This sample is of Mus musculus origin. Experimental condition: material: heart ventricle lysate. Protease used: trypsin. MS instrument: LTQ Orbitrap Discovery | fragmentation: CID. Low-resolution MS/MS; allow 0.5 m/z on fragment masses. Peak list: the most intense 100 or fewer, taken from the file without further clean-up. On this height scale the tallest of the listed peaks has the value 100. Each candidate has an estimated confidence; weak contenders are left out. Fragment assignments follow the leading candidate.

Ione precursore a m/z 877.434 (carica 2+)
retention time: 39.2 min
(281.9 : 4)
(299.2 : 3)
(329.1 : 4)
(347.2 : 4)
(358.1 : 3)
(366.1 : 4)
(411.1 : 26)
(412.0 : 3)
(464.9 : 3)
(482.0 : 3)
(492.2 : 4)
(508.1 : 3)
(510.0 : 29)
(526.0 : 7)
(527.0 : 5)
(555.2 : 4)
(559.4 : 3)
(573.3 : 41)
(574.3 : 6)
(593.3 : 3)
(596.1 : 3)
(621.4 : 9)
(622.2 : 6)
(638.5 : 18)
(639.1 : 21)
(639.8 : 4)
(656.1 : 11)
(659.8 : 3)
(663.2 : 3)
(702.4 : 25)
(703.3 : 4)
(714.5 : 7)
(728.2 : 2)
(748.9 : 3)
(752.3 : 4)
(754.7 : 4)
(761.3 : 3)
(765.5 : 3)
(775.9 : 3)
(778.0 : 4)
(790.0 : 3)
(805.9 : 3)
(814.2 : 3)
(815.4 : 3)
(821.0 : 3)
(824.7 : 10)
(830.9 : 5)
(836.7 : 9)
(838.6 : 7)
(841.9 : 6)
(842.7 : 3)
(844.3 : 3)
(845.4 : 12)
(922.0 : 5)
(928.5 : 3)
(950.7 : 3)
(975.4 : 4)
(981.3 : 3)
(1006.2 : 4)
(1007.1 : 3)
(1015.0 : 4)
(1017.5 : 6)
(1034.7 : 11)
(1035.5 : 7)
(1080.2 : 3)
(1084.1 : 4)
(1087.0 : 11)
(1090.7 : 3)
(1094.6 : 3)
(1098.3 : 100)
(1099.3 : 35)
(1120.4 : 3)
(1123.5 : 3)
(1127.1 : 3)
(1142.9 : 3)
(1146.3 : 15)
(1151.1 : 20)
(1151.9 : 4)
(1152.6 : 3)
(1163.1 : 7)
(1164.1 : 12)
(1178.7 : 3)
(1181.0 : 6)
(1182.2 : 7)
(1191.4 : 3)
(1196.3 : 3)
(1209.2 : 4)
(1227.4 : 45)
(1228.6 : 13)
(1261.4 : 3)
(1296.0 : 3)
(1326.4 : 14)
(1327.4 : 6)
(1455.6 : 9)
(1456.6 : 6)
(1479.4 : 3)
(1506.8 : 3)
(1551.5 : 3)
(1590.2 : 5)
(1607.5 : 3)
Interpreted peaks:
347.2  y3+
573.3  y5+
702.4  y6+
1098.3  y10+
1227.4  y11+
1326.4  y12+
1455.6  y13+
656.1  b5+
1607.5  b14+
329.1  y3-H2O+
281.9  b2-NH3+
411.1  b3-NH3+
510.0  b4-NH3+
639.1  b5-NH3+
1261.4  b11-NH3+
412.0  b3-NH3+ M+1
574.3  y5+ M+1
703.3  y6+ M+1
1099.3  y10+ M+1
1327.4  y12+ M+1
1456.6  y13+ M+1
Ranking:
1. [+57.0215]-QLEVEPEGLEPEAEK | tentative
Precursor neutral mass: 1752.853 Da